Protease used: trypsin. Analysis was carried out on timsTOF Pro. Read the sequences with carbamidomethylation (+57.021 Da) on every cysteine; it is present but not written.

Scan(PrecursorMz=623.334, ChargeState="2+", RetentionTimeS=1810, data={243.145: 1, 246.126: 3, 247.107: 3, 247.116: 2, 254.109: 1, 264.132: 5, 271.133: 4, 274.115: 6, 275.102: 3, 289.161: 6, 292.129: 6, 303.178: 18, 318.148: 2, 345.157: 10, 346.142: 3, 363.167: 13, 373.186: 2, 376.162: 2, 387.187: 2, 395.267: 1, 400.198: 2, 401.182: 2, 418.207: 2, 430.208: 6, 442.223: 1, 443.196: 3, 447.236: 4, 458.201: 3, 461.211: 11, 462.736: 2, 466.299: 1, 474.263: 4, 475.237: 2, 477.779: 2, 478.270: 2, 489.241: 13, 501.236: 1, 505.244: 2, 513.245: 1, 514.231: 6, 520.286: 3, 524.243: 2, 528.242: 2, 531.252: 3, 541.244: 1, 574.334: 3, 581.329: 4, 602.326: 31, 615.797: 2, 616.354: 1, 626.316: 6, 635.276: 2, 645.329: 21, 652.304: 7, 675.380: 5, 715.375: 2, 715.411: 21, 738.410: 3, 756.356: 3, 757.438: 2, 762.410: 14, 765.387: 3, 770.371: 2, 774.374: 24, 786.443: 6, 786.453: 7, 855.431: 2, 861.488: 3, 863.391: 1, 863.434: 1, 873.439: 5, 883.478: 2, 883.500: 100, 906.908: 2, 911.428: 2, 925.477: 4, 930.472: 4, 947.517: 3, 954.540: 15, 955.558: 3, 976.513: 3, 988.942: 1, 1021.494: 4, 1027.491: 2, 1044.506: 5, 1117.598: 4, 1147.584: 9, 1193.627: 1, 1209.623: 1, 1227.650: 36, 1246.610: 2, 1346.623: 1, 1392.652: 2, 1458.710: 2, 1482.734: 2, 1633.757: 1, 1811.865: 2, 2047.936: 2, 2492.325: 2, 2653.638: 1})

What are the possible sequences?
QYAPAIIADQR [0.99]

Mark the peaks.
y2 at 303.178 | y3 at 418.207 | y4 at 489.241 | y5 at 602.326 | y6 at 715.411 | y7 at 786.443 | y8 at 883.500 | y9 at 954.540 | y9++ at 477.779 | y10 at 1117.598 | b2 at 292.129 | b3 at 363.167 | b5 at 531.252 | y3-H2O at 400.198 | y3-NH3 at 401.182 | b2-H2O at 274.115 | b2-NH3 at 275.102 | b3-H2O at 345.157 | b3-NH3 at 346.142 | b4-NH3 at 443.196 | b5-H2O at 513.245 | b5-NH3 at 514.231 | b9-H2O at 925.477 | a2 at 264.132 | internal PAII at 395.267 | internal PAIIA at 466.299 | internal PAIIAD at 581.329
Probable co-eluting peptide: IEAGAAFGTGHHGTTVGCLQAYDR (4+), giving y4 at 524.243 | y5 at 652.304 | y6 at 765.387 | y19 at 2047.936